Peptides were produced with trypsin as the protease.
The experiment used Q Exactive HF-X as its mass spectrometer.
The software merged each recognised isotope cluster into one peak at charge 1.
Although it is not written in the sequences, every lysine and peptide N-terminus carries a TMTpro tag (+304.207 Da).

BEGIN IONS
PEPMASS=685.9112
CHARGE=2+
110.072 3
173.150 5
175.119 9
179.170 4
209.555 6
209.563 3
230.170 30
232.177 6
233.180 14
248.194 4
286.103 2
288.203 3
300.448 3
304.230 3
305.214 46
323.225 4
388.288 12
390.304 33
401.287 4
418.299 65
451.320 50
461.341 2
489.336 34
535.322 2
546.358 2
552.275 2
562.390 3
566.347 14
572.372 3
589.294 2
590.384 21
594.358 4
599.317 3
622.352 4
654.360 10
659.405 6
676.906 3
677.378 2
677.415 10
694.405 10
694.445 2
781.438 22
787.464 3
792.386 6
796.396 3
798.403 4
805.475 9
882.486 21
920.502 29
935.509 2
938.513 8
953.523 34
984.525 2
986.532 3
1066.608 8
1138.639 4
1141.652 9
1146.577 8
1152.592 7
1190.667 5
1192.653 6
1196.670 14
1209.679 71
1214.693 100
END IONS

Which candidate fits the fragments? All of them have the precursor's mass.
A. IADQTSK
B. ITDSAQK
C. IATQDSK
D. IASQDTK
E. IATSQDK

Option: E; peptide: IATSQDK.

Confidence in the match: 99%
Fragment matches: 305.214 [tag ion]; 390.304 [a1]; 418.299 [b1]; 451.320 [y1]; 461.341 [a2]; 489.336 [b2]; 562.390 [a3]; 566.347 [y2]; 572.372 [b3-H2O]; 590.384 [b3]; 659.405 [b4-H2O]; 676.906 [p-H2O²⁺]; 677.378 [y3-NH3]; 677.415 [b4]; 694.405 [y3]; 781.438 [y4]; 787.464 [b5-H2O]; 805.475 [b5]; 882.486 [y5]; 920.502 [b6]; 935.509 [y6-H2O]; 953.523 [y6]